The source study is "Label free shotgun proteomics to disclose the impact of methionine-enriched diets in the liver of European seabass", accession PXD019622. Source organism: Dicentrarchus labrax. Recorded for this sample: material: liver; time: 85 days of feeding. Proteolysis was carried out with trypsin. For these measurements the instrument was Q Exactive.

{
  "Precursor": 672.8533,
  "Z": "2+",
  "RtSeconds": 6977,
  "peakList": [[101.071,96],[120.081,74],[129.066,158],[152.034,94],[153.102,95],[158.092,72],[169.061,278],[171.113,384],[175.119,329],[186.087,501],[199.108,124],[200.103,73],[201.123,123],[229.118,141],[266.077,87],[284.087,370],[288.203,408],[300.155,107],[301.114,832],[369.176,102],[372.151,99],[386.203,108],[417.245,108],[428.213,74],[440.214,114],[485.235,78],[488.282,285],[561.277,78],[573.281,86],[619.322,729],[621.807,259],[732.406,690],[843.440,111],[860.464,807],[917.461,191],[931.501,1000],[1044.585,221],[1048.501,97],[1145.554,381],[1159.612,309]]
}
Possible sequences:
- GQDLAQIMAEIR, probability 0.99
Monoisotopic mass: 1343.6867 Da; Precursor error: +3.9 ppm; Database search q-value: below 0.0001; From protein: Keratin 18a, tandem duplicate 1 (LOC127377292, A0A8P4KAR8); Order not shown by the fragments: G1-Q2
Assigned peaks:
101.071: immonium Q
158.092: a2
169.061: b2-NH3
175.119: y1
186.087: b2
200.103: AQ internal
201.123: DL-CO internal
229.118: DL internal
284.087: b3-NH3
288.203: y2
300.155: DLA internal
301.114: b3
417.245: y3
428.213: QDLA internal
485.235: b5
488.282: y4
619.322: y5
732.406: y6
843.440: y7-NH3
860.464: y7
931.501: y8
1044.585: y9
1159.612: y10
Apparently also in the isolation window: TPPMGWLAWER, 2+, precursor 672.33. Ions: b2 199.108, y4 561.277, y7 917.461, y8 1048.501, y9 1145.554